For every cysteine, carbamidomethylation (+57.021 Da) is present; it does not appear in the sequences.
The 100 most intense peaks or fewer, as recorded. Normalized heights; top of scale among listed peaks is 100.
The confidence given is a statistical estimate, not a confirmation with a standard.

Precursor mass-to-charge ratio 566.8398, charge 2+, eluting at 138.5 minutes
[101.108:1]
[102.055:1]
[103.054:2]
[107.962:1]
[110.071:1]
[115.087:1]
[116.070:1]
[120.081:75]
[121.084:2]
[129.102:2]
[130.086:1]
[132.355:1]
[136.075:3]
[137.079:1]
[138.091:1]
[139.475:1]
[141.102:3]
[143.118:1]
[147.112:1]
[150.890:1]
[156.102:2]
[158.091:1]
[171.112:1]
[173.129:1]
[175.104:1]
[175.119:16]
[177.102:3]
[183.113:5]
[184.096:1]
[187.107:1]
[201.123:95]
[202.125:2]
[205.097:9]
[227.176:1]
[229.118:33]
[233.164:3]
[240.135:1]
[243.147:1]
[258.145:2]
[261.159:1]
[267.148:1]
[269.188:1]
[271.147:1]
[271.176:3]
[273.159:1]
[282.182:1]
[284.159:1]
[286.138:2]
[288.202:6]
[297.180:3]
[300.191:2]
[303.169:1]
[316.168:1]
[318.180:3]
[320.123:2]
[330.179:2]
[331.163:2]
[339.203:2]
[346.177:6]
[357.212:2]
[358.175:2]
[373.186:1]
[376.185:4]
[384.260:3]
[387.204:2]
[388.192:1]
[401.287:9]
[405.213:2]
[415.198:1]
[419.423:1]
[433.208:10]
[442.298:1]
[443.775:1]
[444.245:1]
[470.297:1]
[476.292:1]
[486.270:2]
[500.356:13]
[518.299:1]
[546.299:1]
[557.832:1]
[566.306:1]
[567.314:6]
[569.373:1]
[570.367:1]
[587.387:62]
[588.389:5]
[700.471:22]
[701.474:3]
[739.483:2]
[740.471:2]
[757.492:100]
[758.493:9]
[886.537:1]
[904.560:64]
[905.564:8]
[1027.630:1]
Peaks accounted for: y_7 at 757.492; a_2 at 201.123; F immonium at 120.081; y_8 at 904.560; y_5 at 587.387; b_2 at 229.118; y_6 at 700.471; y_1 at 175.119; y_4 at 500.356; b_4 at 433.208; y_3 at 401.287; internal-FG at 205.097; y_7 13C at 758.493; y_8 13C at 905.564; y_2 at 288.202; y_5 13C at 588.389; b_3 at 376.185; internal-FG-CO at 177.102; y_3-NH3 at 384.260; y_2-NH3 at 271.176; internal-LFG at 318.180; internal-LF-CO at 233.164; y_6 13C at 701.474; y_7-H2O at 739.483; b_3-H2O at 358.175; internal-LSV at 300.191; a_2 13C at 202.125; F immonium 13C at 121.084; internal-GLS at 258.145; a_4 at 405.213; y_7-NH3 at 740.471; internal-GLSV at 357.212; internal-LF at 261.159; internal-LI at 227.176; internal-SV at 187.107; y_1-NH3 at 158.091; y_8-H2O 2+ at 443.775; internal-GL at 171.112; y_5-H2O at 569.373; internal-GLS-H2O at 240.135; b_4-H2O at 415.198; internal-GL-CO at 143.118; internal-LSV-H2O at 282.182; precursor-H2O 2+ at 557.832
Plausible peptides: {"DLFGLSVLIR": "high, 99%"}
Modified residues: none
Error: -0.1 ppm
Explained intensity: 88%
Backbone bonds with an ion: 8 of 9
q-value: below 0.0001
Stretches of unproven order: D1-L2

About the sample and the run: The sample is from Mus musculus. Sample details: genotype: wild type; material: bladder; extract: integral membrane fraction (carbonate-extracted); time: adult. The protein sample was treated with trypsin for digestion.